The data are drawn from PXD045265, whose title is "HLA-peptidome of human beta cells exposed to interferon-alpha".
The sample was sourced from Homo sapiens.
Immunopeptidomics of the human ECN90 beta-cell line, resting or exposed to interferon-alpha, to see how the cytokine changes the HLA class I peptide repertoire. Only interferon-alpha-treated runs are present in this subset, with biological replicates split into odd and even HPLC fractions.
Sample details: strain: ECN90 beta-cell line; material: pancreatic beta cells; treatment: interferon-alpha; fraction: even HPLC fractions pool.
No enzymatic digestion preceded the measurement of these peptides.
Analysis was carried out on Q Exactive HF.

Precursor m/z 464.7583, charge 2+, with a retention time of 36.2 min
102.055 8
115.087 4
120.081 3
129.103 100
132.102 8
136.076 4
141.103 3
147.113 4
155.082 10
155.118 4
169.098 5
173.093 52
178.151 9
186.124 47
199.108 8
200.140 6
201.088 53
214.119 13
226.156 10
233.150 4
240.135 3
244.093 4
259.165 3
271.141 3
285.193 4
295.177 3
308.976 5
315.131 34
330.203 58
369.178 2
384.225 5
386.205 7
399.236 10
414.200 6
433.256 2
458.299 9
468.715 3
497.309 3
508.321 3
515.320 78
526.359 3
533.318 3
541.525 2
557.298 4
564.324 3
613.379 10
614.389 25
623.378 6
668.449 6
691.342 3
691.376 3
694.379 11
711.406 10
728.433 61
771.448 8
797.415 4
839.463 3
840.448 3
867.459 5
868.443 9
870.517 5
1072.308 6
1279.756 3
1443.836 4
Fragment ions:
- 132.102: y_1 +I
- 233.150: y_2 +T
- 330.203: y_3 +P
- 458.299: y_4 +K
- 515.320: y_5 +G
- 614.389: y_6 +V
- 728.433: y_7 +N
- 201.088: b_2 +AE
- 315.131: b_3 +N
- 414.200: b_4 +V
- 797.415: b_8
- 497.309: y_5-H2O
- 711.406: y_7-NH3
- 839.463: y_8-H2O
- 840.448: y_8-NH3
- 173.093: a_2
- 386.205: a_4
- 186.124: GK internal
- 199.108: PT internal
- 214.119: NV internal
- 226.156: KP internal
- 244.093: EN internal
- 271.141: NVG internal
- 285.193: VGK internal
- 384.225: GKPT internal
- 399.236: NVGK internal
- 102.055: immonium E
Proposed peptide: AENVGKPTI
Confidence in the match: almost certain, 99%
Modified residues: none
Theoretical neutral mass: 927.5025 Da
Intensity explained: 67%
From protein: Epsilon-sarcoglycan (SGCE, O43556)
Protein positions: 120-128
Species: Homo sapiens
Residues whose order the peaks leave open: A1-E2